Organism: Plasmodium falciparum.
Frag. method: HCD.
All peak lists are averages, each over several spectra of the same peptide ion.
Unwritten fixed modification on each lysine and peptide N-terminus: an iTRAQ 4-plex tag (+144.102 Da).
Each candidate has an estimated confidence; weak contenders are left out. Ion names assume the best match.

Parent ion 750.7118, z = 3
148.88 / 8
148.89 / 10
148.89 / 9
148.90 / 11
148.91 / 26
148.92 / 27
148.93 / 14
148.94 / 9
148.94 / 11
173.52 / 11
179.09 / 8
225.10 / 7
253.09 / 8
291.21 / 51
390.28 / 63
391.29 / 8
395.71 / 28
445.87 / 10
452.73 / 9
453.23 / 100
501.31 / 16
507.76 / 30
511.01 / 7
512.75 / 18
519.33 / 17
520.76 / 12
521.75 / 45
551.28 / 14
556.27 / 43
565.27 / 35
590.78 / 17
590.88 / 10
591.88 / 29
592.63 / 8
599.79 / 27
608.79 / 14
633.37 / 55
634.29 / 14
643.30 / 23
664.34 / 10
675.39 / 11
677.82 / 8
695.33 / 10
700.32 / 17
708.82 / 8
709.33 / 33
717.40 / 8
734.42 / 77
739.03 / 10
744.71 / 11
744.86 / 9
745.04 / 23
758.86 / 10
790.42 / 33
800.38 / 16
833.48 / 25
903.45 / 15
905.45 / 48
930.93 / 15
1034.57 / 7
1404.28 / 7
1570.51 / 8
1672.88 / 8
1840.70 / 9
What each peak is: 453.23 (b5(2+)) | 734.42 (y5) | 390.28 (y2) | 633.37 (y4) | 291.21 (y1) | 905.45 (b5) | 521.75 (b6(2+)) | 556.27 (b7-H2O(2+)) | 565.27 (b7(2+)) | 790.42 (b4) | 709.33 (b10(2+)) | 395.71 (b4(2+)) | 599.79 (b8-H2O(2+)) | 833.48 (y6) | 745.04 (prec-NH3(3+)) | 643.30 (b9-H2O(2+)) | 512.75 (b6-H2O(2+)) | 519.33 (y3) | 700.32 (b10-H2O(2+)) | 800.38 (b12-H2O(2+)) | 501.31 (y3-H2O) | 930.93 (b14(2+)) | 608.79 (b8(2+)) | 744.71 (prec-H2O(3+)) | 675.39 (b3) | 758.86 (b11(2+)) | 664.34 (y11-H2O(2+)) | 717.40 (y5-NH3) | 253.09 (DH internal) | 391.29 (y2 iso1) | 225.10 (HS internal)
Best hit: EKEDDHSSSNVTNEVK [confident, 98%]
Molecular formula: C84[13C]9H152N25[15N]3O36 | Stretches of unproven order: E1-E3, S9-N10